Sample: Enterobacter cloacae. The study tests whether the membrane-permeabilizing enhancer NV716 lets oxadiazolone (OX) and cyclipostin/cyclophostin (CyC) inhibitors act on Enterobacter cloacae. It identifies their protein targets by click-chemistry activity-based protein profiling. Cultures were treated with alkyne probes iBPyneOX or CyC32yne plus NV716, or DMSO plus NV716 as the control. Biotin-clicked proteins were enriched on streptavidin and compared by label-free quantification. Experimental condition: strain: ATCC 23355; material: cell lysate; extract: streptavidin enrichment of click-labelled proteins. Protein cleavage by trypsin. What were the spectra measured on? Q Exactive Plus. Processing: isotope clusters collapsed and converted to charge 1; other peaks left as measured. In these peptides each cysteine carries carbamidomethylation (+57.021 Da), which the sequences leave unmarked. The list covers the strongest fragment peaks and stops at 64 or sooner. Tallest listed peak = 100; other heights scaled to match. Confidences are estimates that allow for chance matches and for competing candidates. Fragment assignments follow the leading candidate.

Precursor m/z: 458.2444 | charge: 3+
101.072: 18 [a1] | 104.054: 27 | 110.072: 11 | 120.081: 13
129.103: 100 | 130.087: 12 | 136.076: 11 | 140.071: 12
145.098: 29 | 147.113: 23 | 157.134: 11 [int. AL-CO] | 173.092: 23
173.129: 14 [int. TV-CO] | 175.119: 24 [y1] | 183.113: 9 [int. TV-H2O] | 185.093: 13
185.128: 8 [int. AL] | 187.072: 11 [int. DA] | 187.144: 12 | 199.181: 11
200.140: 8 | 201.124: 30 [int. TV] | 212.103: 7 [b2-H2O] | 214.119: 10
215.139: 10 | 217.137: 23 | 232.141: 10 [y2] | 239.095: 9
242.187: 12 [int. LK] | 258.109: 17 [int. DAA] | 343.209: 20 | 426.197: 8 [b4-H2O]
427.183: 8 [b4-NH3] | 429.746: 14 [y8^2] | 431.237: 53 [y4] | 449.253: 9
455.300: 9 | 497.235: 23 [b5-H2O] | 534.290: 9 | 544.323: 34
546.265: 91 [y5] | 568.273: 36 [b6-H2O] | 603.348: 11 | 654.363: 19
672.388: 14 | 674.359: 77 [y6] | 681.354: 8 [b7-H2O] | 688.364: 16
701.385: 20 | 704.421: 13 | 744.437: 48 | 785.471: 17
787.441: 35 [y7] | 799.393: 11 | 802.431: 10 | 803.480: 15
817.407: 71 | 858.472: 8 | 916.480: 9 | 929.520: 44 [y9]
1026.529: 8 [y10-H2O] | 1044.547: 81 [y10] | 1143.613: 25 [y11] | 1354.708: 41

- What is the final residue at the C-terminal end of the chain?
  It is arginine (R).

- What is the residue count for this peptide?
  The peptide has 13 residues.

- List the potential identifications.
  QTVDAALKDAQGR (confident)

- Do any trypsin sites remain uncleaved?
  1, on the C-terminal side of K8.

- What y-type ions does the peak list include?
  y1, y2, y4, y5, y6, y7, y8, y9, y10 and y11.

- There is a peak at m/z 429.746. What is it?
  The peak at m/z 429.746 is y8^2: the last 8 residues (ALKDAQGR), charge 2+.